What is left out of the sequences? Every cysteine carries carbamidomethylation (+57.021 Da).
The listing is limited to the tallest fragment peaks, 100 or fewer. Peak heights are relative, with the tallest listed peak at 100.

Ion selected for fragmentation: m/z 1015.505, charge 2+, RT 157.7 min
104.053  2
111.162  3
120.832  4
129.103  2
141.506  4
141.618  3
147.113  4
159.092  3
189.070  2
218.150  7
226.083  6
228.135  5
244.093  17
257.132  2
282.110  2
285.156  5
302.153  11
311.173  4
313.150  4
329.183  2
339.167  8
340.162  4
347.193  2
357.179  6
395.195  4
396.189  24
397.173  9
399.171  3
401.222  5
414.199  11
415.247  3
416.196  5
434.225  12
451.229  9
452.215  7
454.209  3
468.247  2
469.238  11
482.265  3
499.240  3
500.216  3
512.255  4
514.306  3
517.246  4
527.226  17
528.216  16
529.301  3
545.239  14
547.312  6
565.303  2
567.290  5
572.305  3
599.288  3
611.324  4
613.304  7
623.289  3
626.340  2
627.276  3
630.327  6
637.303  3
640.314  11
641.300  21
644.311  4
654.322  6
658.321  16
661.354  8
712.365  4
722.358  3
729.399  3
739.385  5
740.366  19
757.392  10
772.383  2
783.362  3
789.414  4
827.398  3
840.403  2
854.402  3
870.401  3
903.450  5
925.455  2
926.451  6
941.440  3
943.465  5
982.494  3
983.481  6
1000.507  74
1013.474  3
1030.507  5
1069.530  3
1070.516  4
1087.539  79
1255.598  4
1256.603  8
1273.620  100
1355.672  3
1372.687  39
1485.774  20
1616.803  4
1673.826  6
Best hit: ENLGMLVWSPNQNLSEAK, probability 99%
Formula: C88H140N24O29S
Monoisotopic mass: 2028.9939 Da
Backbone bonds with an ion: 16 of 17
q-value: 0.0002
Precursor neutral mass: 2028.995 Da
Residues the ladder does not order: E1-N2
Peak annotations: 104.05 [imm M], 129.10 [y1-H2O], 147.11 [y1], 159.09 [imm W], 189.07 [internal GM], 218.15 [y2], 226.08 [b2-H2O], 228.14 [internal NL], 244.09 [b2], 285.16 [internal NLG], 302.15 [internal LGM], 329.18 [a3], 339.17 [b3-H2O], 340.16 [internal PNQ], 347.19 [y3], 357.18 [b3], 396.19 [b4-H2O], 397.17 [b4-NH3], 401.22 [internal GMLV], 414.20 [b4], 416.20 [internal NLGM], 434.23 [y4], 454.21 [internal PNQN], 517.25 [a5], 527.23 [b5-H2O], 528.22 [b5-NH3], 529.30 [y5-H2O], 545.24 [b5], 547.31 [y5], 567.29 [internal PNQNL], 630.33 [a6], 640.31 [b6-H2O], 641.30 [b6-NH3], 654.32 [internal PNQNLS], 658.32 [b6], 661.35 [y6], 729.40 [a7], 739.39 [b7-H2O], 740.37 [b7-NH3], 757.39 [b7], 772.38 [y7-NH3], 789.41 [y7], 903.45 [y8], 925.46 [b8-H2O], 926.45 [b8-NH3], 943.47 [b8], 982.49 [y9-H2O], 983.48 [y9-NH3], 1000.51 [y9], 1013.47 [b9-NH3], 1030.51 [b9], 1069.53 [y10-H2O], 1070.52 [y10-NH3], 1087.54 [y10], 1255.60 [y11-H2O], 1256.60 [y11-NH3], 1273.62 [y11], 1355.67 [y12-NH3], 1372.69 [y12], 1485.77 [y13], 1616.80 [y14], 1673.83 [y15]

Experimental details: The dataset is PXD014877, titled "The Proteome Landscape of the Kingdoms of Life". Sample details: organism: Gallus gallus; fraction: high-pH fraction 7. The peptides come from proteins digested with trypsin. Setup: Q Exactive, HCD.